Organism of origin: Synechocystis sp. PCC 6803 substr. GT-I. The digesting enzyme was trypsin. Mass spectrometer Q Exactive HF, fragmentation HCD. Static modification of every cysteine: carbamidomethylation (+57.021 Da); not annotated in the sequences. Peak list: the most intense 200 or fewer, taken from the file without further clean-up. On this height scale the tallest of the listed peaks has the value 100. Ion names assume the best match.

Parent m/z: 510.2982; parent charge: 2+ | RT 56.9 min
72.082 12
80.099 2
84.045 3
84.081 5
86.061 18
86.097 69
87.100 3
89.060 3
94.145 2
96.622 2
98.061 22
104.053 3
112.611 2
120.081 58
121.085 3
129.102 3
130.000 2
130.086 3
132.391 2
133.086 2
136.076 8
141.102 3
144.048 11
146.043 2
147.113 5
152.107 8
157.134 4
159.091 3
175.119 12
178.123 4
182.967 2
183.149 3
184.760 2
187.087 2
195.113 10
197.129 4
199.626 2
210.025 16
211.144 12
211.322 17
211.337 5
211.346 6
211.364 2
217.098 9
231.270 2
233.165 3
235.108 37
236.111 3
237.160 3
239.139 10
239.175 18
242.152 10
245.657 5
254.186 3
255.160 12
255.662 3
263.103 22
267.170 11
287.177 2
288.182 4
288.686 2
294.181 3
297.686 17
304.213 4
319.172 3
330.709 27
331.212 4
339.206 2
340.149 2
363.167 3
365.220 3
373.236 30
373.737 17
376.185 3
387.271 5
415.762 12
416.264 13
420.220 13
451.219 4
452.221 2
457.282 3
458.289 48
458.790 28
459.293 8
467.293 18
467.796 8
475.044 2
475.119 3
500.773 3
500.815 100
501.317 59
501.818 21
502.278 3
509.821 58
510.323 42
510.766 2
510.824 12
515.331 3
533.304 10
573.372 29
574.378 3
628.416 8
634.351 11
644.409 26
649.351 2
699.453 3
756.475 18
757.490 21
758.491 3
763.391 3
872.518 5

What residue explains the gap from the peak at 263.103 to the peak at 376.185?
The spacing comes out at 113.082. That corresponds to leucine or isoleucine (L/I), residue mass 113.084.

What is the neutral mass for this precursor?
M = (m/z − 1.00728) × 2 = 1018.582 Da.

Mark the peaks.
{"175.119": "y1", "387.271": "y3", "573.372": "y5", "644.409": "y6", "757.490": "y7", "872.518": "y8", "263.103": "b2", "376.185": "b3", "235.108": "a2", "72.082": "Imm-V", "86.097": "Imm-L/I", "120.081": "Imm-F", "87.100": "Imm-L/I isotope", "121.085": "Imm-F isotope", "236.111": "a2 isotope", "574.378": "y5 isotope", "758.491": "y7 isotope"}

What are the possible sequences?
FDLASVLVR - confident

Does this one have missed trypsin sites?
It has none.

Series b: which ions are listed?
b2 and b3.

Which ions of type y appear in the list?
y1, y3, y5, y6, y7 and y8.

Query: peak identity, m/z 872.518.
The peak at m/z 872.518 comes from y8, that is, the last 8 residues (DLASVLVR), charge 1+.